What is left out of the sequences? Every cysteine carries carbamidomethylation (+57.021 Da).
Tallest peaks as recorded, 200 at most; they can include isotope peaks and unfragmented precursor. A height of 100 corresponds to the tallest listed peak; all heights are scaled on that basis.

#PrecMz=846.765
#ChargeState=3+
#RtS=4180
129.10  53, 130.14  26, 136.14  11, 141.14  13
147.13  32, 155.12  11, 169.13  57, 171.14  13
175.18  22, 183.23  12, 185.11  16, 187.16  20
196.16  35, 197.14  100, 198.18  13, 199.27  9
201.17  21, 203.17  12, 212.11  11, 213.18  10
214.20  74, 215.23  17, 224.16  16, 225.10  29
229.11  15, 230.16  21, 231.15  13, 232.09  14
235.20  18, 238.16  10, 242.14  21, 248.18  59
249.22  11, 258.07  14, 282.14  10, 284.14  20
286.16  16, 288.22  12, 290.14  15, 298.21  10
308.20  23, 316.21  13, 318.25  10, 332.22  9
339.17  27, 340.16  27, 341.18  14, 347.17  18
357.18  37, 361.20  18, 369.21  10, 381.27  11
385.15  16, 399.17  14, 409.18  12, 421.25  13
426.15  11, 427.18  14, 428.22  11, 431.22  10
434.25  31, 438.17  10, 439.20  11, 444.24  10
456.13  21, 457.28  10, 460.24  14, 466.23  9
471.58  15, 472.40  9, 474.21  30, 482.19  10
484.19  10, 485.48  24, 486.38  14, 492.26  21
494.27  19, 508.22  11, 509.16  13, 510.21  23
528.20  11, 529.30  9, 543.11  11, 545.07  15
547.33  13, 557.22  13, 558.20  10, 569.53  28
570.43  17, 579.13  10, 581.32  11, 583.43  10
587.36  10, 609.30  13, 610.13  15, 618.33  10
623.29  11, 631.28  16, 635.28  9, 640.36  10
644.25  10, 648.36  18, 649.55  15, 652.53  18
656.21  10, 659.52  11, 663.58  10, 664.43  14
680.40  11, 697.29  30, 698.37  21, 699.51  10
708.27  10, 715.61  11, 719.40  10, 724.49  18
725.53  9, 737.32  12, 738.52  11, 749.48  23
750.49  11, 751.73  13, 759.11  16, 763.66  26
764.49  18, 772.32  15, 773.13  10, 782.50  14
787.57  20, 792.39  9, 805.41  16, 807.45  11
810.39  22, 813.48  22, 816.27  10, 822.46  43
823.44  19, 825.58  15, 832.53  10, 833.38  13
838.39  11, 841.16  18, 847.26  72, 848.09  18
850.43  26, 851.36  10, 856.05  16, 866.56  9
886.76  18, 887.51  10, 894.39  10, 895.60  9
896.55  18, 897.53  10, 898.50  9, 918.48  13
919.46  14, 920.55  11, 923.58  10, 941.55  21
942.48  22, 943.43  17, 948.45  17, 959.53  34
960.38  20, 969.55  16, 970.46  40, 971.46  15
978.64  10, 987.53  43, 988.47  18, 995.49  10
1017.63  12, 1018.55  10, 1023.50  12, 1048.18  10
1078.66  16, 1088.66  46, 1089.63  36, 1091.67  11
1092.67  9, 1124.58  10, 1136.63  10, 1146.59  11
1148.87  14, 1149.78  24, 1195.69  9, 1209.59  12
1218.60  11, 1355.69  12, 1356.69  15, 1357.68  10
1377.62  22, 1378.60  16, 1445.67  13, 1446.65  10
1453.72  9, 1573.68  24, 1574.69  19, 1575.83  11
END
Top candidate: QLDSTIGIHPVCAEVFTTLSVTK with a sodium ion in place of a proton (+21.982 Da); the site is not settled [very likely, 90%]
Source protein: Thioredoxin reductase 1, cytoplasmic (TXNRD1, Q16881)
Protein positions: 614-636
Species: Homo sapiens
Measured neutral mass: 2537.273 Da
Explained peaks:
y1: 147.13
y2: 248.18
y3: 347.17
y4: 434.25
y5: 547.33
y6: 648.36
y7: 749.48
y8: 896.55
y9: 995.49
y10: 1146.59
y12: 1377.62
y14: 1573.68
y14 2+: 787.57
y15 2+: 856.05
y19 2+: 1048.18
y20 2+: 1091.67
b2: 242.14
b3: 357.18
b4: 444.24
b11 2+: 581.32
b14 2+: 772.32
y1-H2O: 129.10
b18-H2O 2+: 987.53
a2: 214.20
b13 2+ or b7-H2O: 697.29
y7 isotope: 750.49
y8 isotope: 897.53
y12 isotope: 1378.60
y14 isotope: 1574.69

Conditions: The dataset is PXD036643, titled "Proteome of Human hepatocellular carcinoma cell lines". The sample material stems from Homo sapiens. The sample: run type: fraction series; strain: HCCLM3; material: cultured cells; health: hepatocellular carcinoma; medium: DMEM with 10% fetal bovine serum; extract: whole-cell lysate tryptic peptides, high-pH reversed-phase fractionated; fraction: 1. The protease here was trypsin. The instrument in this experiment was Q Exactive HF; ions were fragmented by HCD. Fragments were measured at unit resolution, so match them within 0.5 m/z.